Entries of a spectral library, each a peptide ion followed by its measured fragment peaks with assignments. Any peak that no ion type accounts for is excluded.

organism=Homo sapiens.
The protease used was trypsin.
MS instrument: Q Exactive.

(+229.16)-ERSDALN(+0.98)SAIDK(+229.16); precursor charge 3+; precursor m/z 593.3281
230.170 599 whole tag
258.160 106 b2^2
359.189 999 b4^2
359.212 93 b1
376.275 684 y1
394.708 210 b5^2
451.250 130 b6^2
491.302 424 y2
508.763 524 b7^2
552.280 70 b8^2
604.385 172 y3
675.423 109 y4
700.345 428 b4-NH3
717.371 250 b4
762.454 496 y5
771.382 276 b5-NH3
788.408 139 b5
877.480 91 y6
1016.519 153 b7
ID confidence: secure

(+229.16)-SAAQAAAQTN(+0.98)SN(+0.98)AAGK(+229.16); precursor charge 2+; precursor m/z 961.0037
200.102 77 int(AQ)
230.170 814 whole tag
289.207 100 a1
317.201 268 b1
360.244 161 a2
370.228 42 b2-H2O
376.275 167 y1
388.238 357 b2
431.280 120 a3
433.296 244 y2
459.275 420 b3
504.334 212 y3
559.339 174 a4
575.370 999 y4
587.334 709 b4
630.377 113 a5
658.371 532 b5
690.398 218 y5
701.413 60 a6
729.407 407 b6
772.448 37 a7
777.429 438 y6
800.445 205 b7
892.457 114 y7
928.501 142 b8
993.504 90 y8
1144.575 84 b10
1192.599 38 y10
ID confidence: secure

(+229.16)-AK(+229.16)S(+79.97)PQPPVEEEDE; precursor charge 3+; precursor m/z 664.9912
148.060 476 y1
169.133 238 int(PV-CO)
195.113 109 int(PP)
197.128 147 int(PV)
230.170 478 whole tag
241.081 245 int(EE-H2O)
245.076 276 y2-H2O
259.092 120 int(EE)
263.087 367 y2
294.181 272 int(PPV)
301.207 116 b1
326.170 150 int(PVE)
329.735 128 b2^2
364.246 835 b3-H3PO4^2
423.223 464 int(PPVE)
476.802 999 b5-H3PO4^2
525.328 216 b6-H3PO4^2
525.790 829 b5^2
552.265 235 int(PPVEE)
658.464 125 b2
727.485 389 b3-H3PO4
952.595 398 b5-H3PO4
ID confidence: secure

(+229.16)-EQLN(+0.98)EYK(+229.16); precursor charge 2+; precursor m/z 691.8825
136.075 61 immonium Y
230.170 999 whole tag
331.217 305 a1
359.212 527 b1
376.275 283 y1
459.275 131 a2
487.270 523 b2
539.338 281 y2
572.359 111 a3
600.354 169 b3
650.371 68 y3-H2O
668.380 520 y3
715.380 522 b4
766.381 36 y4-NH3
783.406 300 y4
844.421 113 b5
896.490 61 y5
1024.547 40 y6
ID confidence: secure